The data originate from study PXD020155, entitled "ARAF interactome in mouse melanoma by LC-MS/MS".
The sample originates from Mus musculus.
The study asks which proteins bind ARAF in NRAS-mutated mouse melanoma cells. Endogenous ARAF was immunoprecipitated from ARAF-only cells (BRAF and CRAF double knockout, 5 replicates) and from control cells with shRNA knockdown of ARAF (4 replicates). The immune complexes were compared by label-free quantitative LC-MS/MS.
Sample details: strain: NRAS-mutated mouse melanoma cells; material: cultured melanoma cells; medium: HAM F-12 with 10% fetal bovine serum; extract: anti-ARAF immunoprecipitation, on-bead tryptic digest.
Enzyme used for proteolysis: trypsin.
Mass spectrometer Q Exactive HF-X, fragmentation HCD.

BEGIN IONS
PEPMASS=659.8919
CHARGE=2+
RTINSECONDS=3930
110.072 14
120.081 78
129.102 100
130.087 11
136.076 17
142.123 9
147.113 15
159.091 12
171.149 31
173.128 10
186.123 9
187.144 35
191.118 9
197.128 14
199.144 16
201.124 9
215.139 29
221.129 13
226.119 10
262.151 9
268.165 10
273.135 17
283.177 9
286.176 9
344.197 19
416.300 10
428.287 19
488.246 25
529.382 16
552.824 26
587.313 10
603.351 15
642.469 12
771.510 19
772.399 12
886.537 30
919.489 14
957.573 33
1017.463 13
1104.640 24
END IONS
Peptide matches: {"LTFADELILRK": "99%"}
Modifications: none
Chemical formula: C61H103N15O17
Calculated mass: 1317.7656 Da
Error: +2.7 ppm
Explained intensity: 61%
Bond coverage: 9 of 10
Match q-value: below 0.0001
Source protein: Isoform 2 of Uncharacterized protein KIAA1958 homolog (Q8C4P0-2)
Taxon: Mus musculus
Order taken from the database: L9-R10
Peak assignments:
m/z 129.102: y1-H2O
m/z 120.081: immonium F
m/z 187.144: a2
m/z 957.573: y8
m/z 886.537: y7
m/z 215.139: b2
m/z 552.824: y9++
m/z 1104.640: y9
m/z 771.510: y6
m/z 344.197: b3-H2O
m/z 529.382: y4
m/z 603.351: y10++
m/z 147.113: y1
m/z 197.128: b2-H2O
m/z 642.469: y5
m/z 130.087: y1-NH3
m/z 416.300: y3